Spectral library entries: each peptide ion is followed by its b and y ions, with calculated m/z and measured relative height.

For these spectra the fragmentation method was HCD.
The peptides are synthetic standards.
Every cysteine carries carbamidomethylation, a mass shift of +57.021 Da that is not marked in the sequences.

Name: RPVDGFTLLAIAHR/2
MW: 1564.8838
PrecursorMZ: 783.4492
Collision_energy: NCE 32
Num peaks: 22
175.12 759 y1
254.16 35 b2
353.23 65 b3
383.21 44 y3
468.26 999 b4
496.30 98 y4
500.28 75 b9(2+)
535.80 66 b10(2+)
567.34 41 y5
680.42 49 y6
705.40 139 y13(2+)
773.39 38 b7
886.48 77 b8
1041.62 44 y9
1070.60 118 b10
1098.64 963 y10
1183.68 112 b11
1213.67 180 y11
1254.72 148 b12
1312.74 66 y12
1391.78 355 b13
1409.79 384 y13

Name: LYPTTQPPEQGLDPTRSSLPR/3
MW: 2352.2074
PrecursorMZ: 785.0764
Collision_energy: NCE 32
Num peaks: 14
175.12 55 y1
272.17 23 y2
277.15 43 b2
457.26 176 y8(2+)
559.32 19 y5
599.83 31 y11(2+)
728.38 45 y13(2+)
776.91 159 y14(2+)
825.43 999 y15(2+)
889.46 56 y16(2+)
913.52 182 y8
939.99 134 y17(2+)
990.51 73 y18(2+)
1039.04 245 y19(2+)

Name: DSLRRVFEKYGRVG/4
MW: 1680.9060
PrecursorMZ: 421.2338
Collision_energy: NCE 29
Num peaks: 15
175.11 77 y2
270.15 55 y7(3+)
276.15 281 y5(2+)
314.68 59 b5(2+)
331.21 43 y3
340.20 100 y6(2+)
364.21 265 b6(2+)
388.23 999 y4
432.23 140 b10(3+)
437.75 93 b7(2+)
502.27 379 b8(2+)
503.28 55 b12(3+)
551.29 539 y5
566.32 626 b9(2+)
727.42 122 b6

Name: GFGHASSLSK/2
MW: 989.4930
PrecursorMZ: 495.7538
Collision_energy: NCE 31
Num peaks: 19
147.11 435 y1
205.10 172 b2
234.14 478 y2
262.12 30 b3
347.23 70 y3
365.20 564 y7(2+)
393.71 999 y8(2+)
399.18 163 b4
434.26 69 y4
467.24 291 y9(2+)
470.21 200 b5
521.29 269 y5
557.25 83 b6
592.33 627 y6
644.28 99 b7
729.39 173 y7
757.36 196 b8
786.41 464 y8
844.39 154 b9

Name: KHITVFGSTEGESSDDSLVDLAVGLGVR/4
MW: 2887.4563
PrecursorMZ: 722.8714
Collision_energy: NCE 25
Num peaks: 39
175.12 84 y1
266.16 15 b2
274.19 56 y2
300.70 42 y6(2+)
331.21 280 y3
379.25 33 b3
392.76 15 y8(2+)
444.29 170 y4
501.31 999 y5
550.79 59 b10(2+)
579.30 22 b11(2+)
579.36 37 b5
593.27 17 b17(3+)
600.38 663 y6
643.82 97 b12(2+)
663.98 41 b19(3+)
671.42 512 y7
687.34 88 b13(2+)
726.43 36 b6
730.85 19 b14(2+)
740.02 40 b21(3+)
763.70 38 b22(3+)
784.50 107 y8
788.37 44 b15(2+)
845.88 94 b16(2+)
866.44 22 y17(2+)
870.48 37 b8
889.40 372 b17(2+)
899.53 375 y9
905.46 18 b27(3+)
945.94 414 b18(2+)
971.53 53 b9
995.47 135 b19(2+)
998.60 104 y10
1052.99 619 b20(2+)
1100.57 42 b10
1109.53 138 b21(2+)
1145.05 196 b22(2+)
1223.09 53 b24(2+)

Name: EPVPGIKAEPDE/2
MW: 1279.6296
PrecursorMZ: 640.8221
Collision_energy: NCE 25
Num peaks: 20
148.06 70 y1
227.10 42 b2
263.09 20 y2
326.17 96 b3
360.14 436 y3
423.22 8 b4
478.24 999 y9(2+)
489.18 9 y4
527.77 104 y10(2+)
560.22 5 y5
567.30 12 b11(2+)
576.30 20 y11(2+)
688.31 129 y6
792.46 5 b8
801.40 32 y7
858.42 76 y8
921.50 53 b9
955.47 925 y9
1054.54 46 y10
1133.58 8 b11

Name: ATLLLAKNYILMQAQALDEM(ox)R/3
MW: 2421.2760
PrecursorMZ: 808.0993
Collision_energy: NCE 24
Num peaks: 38
173.09 31 b2
175.12 102 y1
286.18 176 b3
322.15 120 y2
399.26 269 b4
439.71 117 y7(2+)
451.20 216 y3
475.22 117 y8(2+)
512.34 354 b5
539.25 147 y9(2+)
551.34 155 b10(2+)
566.22 725 y4
583.38 124 b6
604.77 143 y10(2+)
607.88 263 b11(2+)
661.32 39 y11(2+)
673.40 163 b12(2+)
679.31 856 y5
737.43 245 b13(2+)
750.35 999 y6
772.95 399 b14(2+)
799.39 153 y13(2+)
836.98 118 b15(2+)
872.49 405 b16(2+)
878.40 880 y7
920.46 91 y15(2+)
949.44 747 y8
955.98 301 y16(2+)
1012.52 177 y17(2+)
1069.06 79 y18(2+)
1077.50 366 y9
1101.67 348 b10
1208.54 202 y10
1214.75 455 b11
1321.62 54 y11
1345.79 231 b12
1473.85 45 b13
1544.89 50 b14

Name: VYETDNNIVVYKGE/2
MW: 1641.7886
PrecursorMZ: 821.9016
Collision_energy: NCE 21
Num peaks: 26
205.08 56 y2
263.14 438 b2
333.18 663 y3
392.18 213 b3
493.23 71 b4
496.24 999 y4
595.31 728 y5
608.26 84 b5
626.31 22 y11(2+)
690.84 152 y12(2+)
694.38 468 y6
719.86 29 b12(2+)
722.30 27 b6
748.38 56 b13(2+)
772.37 99 y13(2+)
807.46 77 y7
836.34 62 b7
921.50 54 y8
949.43 232 b8
1035.55 108 y9
1048.49 279 b9
1147.56 295 b10
1150.57 138 y10
1251.62 283 y11
1310.63 159 b11
1380.66 301 y12

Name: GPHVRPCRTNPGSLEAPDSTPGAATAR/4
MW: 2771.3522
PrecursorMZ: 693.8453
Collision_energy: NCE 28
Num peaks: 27
155.08 54 b2
175.12 61 y1
322.18 579 y7(2+)
322.68 166 b6(2+)
372.70 24 y8(2+)
418.24 42 y4
489.28 72 y5
522.26 100 y11(2+)
546.30 212 y6
547.31 59 b5
553.61 58 b15(3+)
577.29 72 b16(3+)
588.30 23 b10(2+)
643.35 999 y7
644.36 274 b6
665.33 40 b12(2+)
676.99 26 b19(3+)
708.85 36 b13(2+)
765.39 50 b14(2+)
829.91 373 b15(2+)
831.43 123 y9
865.43 706 b16(2+)
946.46 46 y10
971.47 203 b18(2+)
1014.99 84 b19(2+)
1043.51 127 y11
1065.51 174 b20(2+)

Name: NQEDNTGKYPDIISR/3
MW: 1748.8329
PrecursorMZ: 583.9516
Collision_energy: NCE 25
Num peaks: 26
243.11 199 b2
244.66 4 y4(2+)
262.15 30 y2
350.70 343 y6(2+)
372.15 42 b3
375.24 81 y3
432.23 81 y7(2+)
444.20 9 b8(2+)
487.18 7 b4
488.32 103 y4
496.28 26 y8(2+)
524.79 103 y9(2+)
525.73 23 b9(2+)
575.32 71 y10(2+)
603.35 94 y5
632.34 122 y11(2+)
689.85 409 y12(2+)
700.40 497 y6
702.27 15 b6
754.37 999 y13(2+)
818.40 57 y14(2+)
863.46 156 y7
887.39 30 b8
991.56 15 y8
1048.58 25 y9
1050.45 33 b9

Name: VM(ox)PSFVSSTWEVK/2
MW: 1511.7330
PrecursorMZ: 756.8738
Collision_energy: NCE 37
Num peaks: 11
147.11 529 y1
246.18 373 y2
247.11 859 b2
375.22 140 y3
561.30 540 y4
662.35 386 y5
749.38 187 y6
836.41 841 y7
935.48 438 y8
1082.55 397 y9
1266.64 999 y11